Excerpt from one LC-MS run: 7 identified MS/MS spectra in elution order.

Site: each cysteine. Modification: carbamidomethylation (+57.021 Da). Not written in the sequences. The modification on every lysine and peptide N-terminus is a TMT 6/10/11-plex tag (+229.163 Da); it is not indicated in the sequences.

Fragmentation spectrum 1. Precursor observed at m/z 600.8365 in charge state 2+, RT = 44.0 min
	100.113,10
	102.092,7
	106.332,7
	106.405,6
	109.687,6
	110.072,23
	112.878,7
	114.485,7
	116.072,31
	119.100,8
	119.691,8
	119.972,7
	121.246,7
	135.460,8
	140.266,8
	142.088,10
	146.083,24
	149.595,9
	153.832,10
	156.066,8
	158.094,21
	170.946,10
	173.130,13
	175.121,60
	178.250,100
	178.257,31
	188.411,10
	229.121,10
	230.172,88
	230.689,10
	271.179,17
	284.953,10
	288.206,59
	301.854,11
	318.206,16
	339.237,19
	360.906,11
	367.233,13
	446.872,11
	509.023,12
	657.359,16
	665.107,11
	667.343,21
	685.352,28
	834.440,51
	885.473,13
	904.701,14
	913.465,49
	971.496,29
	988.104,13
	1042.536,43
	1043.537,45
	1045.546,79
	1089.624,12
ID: HGSSSVELR
Match probability: 95%
Peak identities: 175.121: y1 +R; 288.206: y2 +L; 834.440: y8; 367.233: b1 +H; 685.352: b5; 913.465: b7 +VE; 158.094: y1-NH3; 271.179: y2-NH3; 667.343: b5-H2O; 339.237: a1; 657.359: a5; 885.473: a7; 110.072: imm H; 230.172: cleaved tag

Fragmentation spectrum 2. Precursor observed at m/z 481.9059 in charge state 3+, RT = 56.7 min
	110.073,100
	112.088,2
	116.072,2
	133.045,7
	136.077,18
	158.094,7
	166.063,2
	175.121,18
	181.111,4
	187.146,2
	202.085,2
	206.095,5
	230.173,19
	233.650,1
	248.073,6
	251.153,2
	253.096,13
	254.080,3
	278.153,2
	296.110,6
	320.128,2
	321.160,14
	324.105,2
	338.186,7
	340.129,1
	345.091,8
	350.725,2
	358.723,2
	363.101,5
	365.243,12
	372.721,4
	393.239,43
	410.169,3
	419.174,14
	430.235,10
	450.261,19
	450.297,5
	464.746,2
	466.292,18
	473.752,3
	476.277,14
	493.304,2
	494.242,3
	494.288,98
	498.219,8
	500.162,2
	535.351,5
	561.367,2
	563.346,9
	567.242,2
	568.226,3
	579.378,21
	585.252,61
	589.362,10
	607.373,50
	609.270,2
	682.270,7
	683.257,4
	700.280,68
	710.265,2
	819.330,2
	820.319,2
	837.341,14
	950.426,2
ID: YTLHDSCYR
Match probability: 99%
Peak identities: 175.121: y1 +R; 338.186: y2 +Y; 498.219: y3 +C; 585.252: y4 +S; 700.280: y5 +D; 837.341: y6 +H; 419.174: y6(2+); 950.426: y7 +L; 393.239: b1 +Y; 494.288: b2 +T; 607.373: b3 +L; 372.721: b4(2+) +H; 430.235: b5(2+) +D; 473.752: b6(2+) +S; 158.094: y1-NH3; 321.160: y2-NH3; 567.242: y4-H2O; 568.226: y4-NH3; 682.270: y5-H2O; 683.257: y5-NH3; 819.330: y6-H2O; 820.319: y6-NH3; 410.169: y6-H2O(2+); 476.277: b2-H2O; 589.362: b3-H2O; 464.746: b6-H2O(2+); 365.243: a1; 466.292: a2; 579.378: a3; 248.073: int SC; 251.153: int LH; 253.096: int HD; 296.110: int CY-CO; 324.105: int CY; 340.129: int HDS; 345.091: int DSC-H2O; 363.101: int DSC; 500.162: int HDSC; 110.073: imm H; 112.088: imm R-NH3; 133.045: imm C(cam); 136.077: imm Y; 230.173: cleaved tag

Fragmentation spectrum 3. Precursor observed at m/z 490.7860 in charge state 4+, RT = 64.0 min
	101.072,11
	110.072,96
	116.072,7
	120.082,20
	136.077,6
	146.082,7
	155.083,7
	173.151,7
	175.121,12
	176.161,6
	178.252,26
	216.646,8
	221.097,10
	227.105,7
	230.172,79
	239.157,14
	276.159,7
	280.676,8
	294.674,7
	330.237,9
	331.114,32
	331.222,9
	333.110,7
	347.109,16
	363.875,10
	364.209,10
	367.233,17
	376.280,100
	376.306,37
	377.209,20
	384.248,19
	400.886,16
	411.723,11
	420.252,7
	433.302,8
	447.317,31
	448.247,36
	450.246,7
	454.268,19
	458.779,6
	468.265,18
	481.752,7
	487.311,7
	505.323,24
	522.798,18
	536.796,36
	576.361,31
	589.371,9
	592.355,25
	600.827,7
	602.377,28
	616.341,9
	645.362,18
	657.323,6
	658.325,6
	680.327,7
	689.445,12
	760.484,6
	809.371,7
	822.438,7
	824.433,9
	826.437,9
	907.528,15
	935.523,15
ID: RYSEGLHQAIEAK
Match probability: 99%
Peak identities: 376.280: y1 +K; 447.317: y2 +A; 576.361: y3 +E; 689.445: y4 +I; 760.484: y5 +A; 822.438: b5; 411.723: b5(2+); 935.523: b6 +L; 468.265: b6(2+); 536.796: b7(2+) +H; 600.827: b8(2+) +Q; 400.886: b8(3+); 907.528: a6; 101.072: imm Q; 110.072: imm H; 136.077: imm Y; 230.172: cleaved tag

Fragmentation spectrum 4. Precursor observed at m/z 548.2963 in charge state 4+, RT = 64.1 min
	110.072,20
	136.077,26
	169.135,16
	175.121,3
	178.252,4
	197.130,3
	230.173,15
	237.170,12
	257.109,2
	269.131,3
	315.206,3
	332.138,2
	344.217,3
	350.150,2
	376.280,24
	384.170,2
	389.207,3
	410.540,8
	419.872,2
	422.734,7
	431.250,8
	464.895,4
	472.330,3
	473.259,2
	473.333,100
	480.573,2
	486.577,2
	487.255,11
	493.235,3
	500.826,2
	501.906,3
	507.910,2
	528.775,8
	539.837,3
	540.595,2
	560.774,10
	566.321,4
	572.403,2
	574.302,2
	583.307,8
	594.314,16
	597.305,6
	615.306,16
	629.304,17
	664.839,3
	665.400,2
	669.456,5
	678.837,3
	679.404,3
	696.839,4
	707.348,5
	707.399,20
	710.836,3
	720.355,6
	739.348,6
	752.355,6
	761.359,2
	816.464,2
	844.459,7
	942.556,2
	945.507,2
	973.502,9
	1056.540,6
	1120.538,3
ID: NSYIHEM[Oxidation]HYTPVPK
Match probability: 99%
Peak identities: 376.280: y1 +K; 473.333: y2 +P; 237.170: y2(2+); 572.403: y3 +V; 669.456: y4 +P; 344.217: b1 +N; 431.250: b2 +S; 594.314: b3 +Y; 707.399: b4 +I; 844.459: b5 +H; 422.734: b5(2+); 973.502: b6 +E; 487.255: b6(2+); 1120.538: b7 +M[Oxidation]; 560.774: b7(2+); 629.304: b8(2+) +H; 419.872: b8(3+); 710.836: b9(2+) +Y; 761.359: b10(2+) +T; 507.910: b10(3+); 1056.540: b7-CH4SO; 752.355: b10-H2O(2+); 566.321: a3; 679.404: a4; 816.464: a5; 945.507: a6; 169.135: int PV-CO; 197.130: int PV; 110.072: imm H; 136.077: imm Y; 230.173: cleaved tag

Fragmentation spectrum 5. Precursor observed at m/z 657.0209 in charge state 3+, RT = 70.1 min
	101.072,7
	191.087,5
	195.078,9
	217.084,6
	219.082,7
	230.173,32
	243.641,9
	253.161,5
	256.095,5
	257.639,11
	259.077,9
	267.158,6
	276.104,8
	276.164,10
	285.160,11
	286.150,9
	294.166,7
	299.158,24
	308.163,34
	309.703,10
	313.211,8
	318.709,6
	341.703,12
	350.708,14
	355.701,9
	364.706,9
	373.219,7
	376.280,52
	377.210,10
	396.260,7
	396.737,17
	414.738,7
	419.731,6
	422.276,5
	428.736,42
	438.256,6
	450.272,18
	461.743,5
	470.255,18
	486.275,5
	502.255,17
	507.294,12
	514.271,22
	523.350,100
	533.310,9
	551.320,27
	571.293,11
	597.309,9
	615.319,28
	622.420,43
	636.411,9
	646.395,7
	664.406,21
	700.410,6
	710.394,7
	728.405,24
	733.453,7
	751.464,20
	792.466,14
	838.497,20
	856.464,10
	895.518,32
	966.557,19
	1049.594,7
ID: M[Oxidation]HTIQM[Oxidation]AGSEVFK
Match probability: 99%
Peak identities: 376.280: y1 +K; 523.350: y2 +F; 622.420: y3 +V; 751.464: y4 +E; 838.497: y5 +S; 895.518: y6 +G; 966.557: y7 +A; 377.210: b1 +M[Oxidation]; 514.271: b2 +H; 257.639: b2(2+); 615.319: b3 +T; 308.163: b3(2+); 728.405: b4 +I; 364.706: b4(2+); 856.464: b5 +Q; 428.736: b5(2+); 502.255: b6(2+) +M[Oxidation]; 733.453: y4-H2O; 1049.594: y8-CH4SO; 450.272: b2-CH4SO; 551.320: b3-CH4SO; 597.309: b3-H2O; 299.158: b3-H2O(2+); 664.406: b4-CH4SO; 710.394: b4-H2O; 355.701: b4-H2O(2+); 792.466: b5-CH4SO; 419.731: b5-H2O(2+); 486.275: a2; 700.410: a4; 191.087: int M[Oxidation]A-CO; 217.084: int SE; 219.082: int M[Oxidation]A; 276.104: int QM[Oxidation]; 101.072: imm Q; 230.173: cleaved tag

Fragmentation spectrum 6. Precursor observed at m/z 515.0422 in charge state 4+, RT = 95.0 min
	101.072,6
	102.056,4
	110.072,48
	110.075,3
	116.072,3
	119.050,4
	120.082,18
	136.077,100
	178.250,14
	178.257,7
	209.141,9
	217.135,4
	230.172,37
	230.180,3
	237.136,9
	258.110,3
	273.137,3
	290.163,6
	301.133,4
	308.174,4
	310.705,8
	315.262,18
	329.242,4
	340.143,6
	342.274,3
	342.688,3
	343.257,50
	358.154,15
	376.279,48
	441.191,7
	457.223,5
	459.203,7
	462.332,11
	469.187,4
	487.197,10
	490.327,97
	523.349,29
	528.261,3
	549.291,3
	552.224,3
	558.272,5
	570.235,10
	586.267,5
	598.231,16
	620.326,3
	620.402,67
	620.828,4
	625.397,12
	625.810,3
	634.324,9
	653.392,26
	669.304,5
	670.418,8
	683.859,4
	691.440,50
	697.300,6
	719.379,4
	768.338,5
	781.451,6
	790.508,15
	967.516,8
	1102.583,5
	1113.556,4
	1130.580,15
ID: IFYQEGYHVAPFK
Match probability: 99%
Peak identities: 376.279: y1 +K; 523.349: y2 +F; 620.402: y3 +P; 310.705: y3(2+); 691.440: y4 +A; 790.508: y5 +V; 343.257: b1 +I; 490.327: b2 +F; 653.392: b3 +Y; 781.451: b4 +Q; 967.516: b6 +EG; 1130.580: b7 +Y; 634.324: b8(2+) +H; 683.859: b9(2+) +V; 719.379: b10(2+) +A; 1113.556: b7-NH3; 625.810: b8-NH3(2+); 315.262: a1; 462.332: a2; 625.397: a3; 1102.583: a7; 209.141: int HV-CO; 237.136: int HV; 258.110: int QE; 273.137: int YH-CO; 301.133: int YH; 308.174: int HVA; 358.154: int GYH; 457.223: int GYHV; 487.197: int EGYH; 101.072: imm Q; 102.056: imm E; 110.072: imm H; 120.082: imm F; 136.077: imm Y; 230.172: cleaved tag

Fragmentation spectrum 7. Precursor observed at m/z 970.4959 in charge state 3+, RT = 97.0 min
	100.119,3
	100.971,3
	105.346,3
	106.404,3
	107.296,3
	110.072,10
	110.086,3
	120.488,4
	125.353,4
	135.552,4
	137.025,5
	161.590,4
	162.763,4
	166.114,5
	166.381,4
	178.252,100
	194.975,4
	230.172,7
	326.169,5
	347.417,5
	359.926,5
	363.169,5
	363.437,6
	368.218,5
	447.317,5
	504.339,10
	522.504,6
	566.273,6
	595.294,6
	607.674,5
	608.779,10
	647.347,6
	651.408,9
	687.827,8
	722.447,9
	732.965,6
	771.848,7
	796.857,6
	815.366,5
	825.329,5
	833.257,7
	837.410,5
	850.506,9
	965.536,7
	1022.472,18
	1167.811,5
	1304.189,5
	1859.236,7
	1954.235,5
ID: TCGVCAGSHGWASSLALDQAFGAK
Match probability: 90%
Peak identities: 447.317: y2 +AK; 504.339: y3 +G; 651.408: y4 +F; 722.447: y5 +A; 850.506: y6 +Q; 965.536: y7 +D; 647.347: b4; 1022.472: b8; 608.779: b10(2+) +HG; 771.848: b13-H2O(2+); 815.366: b14-H2O(2+); 110.072: imm H; 230.172: cleaved tag

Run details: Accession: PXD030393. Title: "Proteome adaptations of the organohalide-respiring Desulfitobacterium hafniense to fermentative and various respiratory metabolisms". Source species: Desulfitobacterium hafniense DCB-2. Conditions of this sample: strain: DCB-2; material: cells; extract: OFF-Gel peptide fraction; fraction: 09. The protein sample was treated with trypsin for digestion. Instrument = Orbitrap Fusion Lumos; fragmentation = HCD.